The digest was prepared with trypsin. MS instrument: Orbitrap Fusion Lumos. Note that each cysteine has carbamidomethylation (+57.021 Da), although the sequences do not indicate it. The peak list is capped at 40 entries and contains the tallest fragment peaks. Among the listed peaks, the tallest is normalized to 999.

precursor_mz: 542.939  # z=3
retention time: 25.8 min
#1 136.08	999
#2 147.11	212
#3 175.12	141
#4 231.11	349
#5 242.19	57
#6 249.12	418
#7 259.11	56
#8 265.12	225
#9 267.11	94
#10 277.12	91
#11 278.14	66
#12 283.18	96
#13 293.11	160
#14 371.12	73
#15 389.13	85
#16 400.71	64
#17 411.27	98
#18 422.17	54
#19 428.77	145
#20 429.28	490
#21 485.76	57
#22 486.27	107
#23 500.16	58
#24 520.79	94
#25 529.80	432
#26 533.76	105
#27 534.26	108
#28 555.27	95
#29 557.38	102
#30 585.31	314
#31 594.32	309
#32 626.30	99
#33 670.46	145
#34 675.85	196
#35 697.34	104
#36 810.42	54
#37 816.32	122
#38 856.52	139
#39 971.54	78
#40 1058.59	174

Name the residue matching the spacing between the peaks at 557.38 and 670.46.
The residue matching the gap of 113.08 is leucine or isoleucine (L/I), residue mass 113.08.

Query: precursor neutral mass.
It comes to 1625.795 Da, via (m/z − 1.00728) × 3.

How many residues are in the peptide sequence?
14 residues long.

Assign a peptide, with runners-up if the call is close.
EFYESDGELKPGKK
Match confidence: very strong, 99%

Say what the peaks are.
y1+: 147.11
y4+: 429.28
y5+: 557.38
y6+: 670.46
y8+: 856.52
y8++: 428.77
y10+: 1058.59
y10++: 529.80
y11++: 594.32
y12++: 675.85
b2+: 277.12
y4-H2O+: 411.27
y10-H2O++: 520.79
y11-H2O++: 585.31
b2-H2O+: 259.11
b3-H2O+: 422.17
a2+: 249.12
LK internal: 242.19
YE-CO internal: 265.12
KPG internal: 283.18
YE internal: 293.11
ESDG internal: 389.13
Y immonium: 136.08
Probable second peptide in the scan: HEAFESDLAAHQDR, 3+, precursor 542.58. Ions: y1+ 175.12, b2+ 267.11, y5+ 626.30, y6+ 697.34, y7+ 810.42, b7+ 816.32